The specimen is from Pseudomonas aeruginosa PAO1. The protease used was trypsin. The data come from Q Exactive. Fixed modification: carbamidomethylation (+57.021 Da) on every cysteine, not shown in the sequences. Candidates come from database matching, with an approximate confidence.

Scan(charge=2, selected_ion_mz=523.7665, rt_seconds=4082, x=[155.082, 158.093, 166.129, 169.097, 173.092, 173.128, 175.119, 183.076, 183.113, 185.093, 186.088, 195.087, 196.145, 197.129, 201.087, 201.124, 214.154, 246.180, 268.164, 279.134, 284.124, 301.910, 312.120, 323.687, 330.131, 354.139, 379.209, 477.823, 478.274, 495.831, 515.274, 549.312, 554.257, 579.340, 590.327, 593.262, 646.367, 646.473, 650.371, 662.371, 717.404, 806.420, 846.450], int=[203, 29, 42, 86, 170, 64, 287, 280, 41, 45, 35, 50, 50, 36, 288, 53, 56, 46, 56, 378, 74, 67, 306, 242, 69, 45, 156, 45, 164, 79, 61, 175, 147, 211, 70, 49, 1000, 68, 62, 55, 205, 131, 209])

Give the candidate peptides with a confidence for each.
EAEAPAVGFR (almost certain)

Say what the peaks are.
175.12 is y1 +R; 379.21 is y3 +GF; 478.27 is y4 +V; 549.31 is y5 +A; 646.37 is y6 +P; 323.69 is y6 2+; 717.40 is y7 +A; 846.45 is y8 +E; 201.09 is b2 +EA; 330.13 is b3 +E; 158.09 is y1-NH3; 183.08 is b2-H2O; 312.12 is b3-H2O; 173.09 is a2; 169.10 is int AP; 268.16 is int PAV

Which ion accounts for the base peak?
The ion observed at m/z 646.367 is y6. It represents the last 6 residues (PAVGFR), charge 1+.